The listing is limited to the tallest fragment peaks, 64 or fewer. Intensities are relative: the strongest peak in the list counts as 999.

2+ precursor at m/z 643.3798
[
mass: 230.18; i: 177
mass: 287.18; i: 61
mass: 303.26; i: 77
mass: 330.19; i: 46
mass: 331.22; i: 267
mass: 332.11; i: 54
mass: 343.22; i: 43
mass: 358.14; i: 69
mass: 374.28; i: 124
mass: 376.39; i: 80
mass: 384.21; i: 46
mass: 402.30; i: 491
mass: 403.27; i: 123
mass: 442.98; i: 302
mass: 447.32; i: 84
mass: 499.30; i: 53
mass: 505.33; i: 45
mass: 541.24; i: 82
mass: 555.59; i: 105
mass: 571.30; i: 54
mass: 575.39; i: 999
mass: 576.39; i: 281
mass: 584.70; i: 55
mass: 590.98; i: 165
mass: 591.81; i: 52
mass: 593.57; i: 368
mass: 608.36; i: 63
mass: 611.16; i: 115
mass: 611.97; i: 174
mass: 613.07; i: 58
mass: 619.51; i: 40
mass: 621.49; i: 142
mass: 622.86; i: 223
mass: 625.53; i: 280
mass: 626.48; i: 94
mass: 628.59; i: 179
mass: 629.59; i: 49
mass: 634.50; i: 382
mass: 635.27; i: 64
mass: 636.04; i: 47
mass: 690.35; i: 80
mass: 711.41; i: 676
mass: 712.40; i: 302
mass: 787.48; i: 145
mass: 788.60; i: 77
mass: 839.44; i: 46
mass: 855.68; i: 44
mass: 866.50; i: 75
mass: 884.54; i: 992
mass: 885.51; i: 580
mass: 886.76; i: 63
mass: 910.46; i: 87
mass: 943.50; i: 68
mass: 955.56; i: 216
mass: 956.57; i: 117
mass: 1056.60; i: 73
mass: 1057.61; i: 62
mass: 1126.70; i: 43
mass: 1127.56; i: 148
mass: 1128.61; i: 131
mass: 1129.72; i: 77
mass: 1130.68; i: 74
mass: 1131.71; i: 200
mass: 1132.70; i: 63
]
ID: [TMT6plex]-TAPPDGAAK[TMT6plex]
Conf.: 99%
Chemical formula: C51[13C]8H98N12[15N]2O17
Explained intensity: 63%
Backbone bonds with an ion: 7 of 8
Species: Homo sapiens
Precursor neutral mass: 1284.745 Da
Peak annotations:
575.39	y4+
884.54	y7+
711.41	b5+
885.51	y7+ iso1
402.30	b2+
634.50	p-H2O++
442.98	y7++
712.40	b5+ iso1
576.39	y4+ iso1
331.22	b1+
955.56	y8+
787.48	y6+
374.28	a2+
403.27	b2+ iso1
956.57	y8+ iso1
910.46	b8+
447.32	y2+
690.35	y5+
376.39	y1+
303.26	a1+
788.60	y6+ iso1
866.50	y7-H2O+
499.30	b3+
384.21	b2-H2O+
839.44	b7+

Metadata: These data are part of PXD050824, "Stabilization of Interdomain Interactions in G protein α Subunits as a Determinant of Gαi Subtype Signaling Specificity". Sampled organism(s): Homo sapiens. The peptides come from proteins digested with trypsin. The mass spectrometer used was Orbitrap Fusion, with CID as the fragmentation method. The fragment scans are low resolution (about ±0.5 m/z).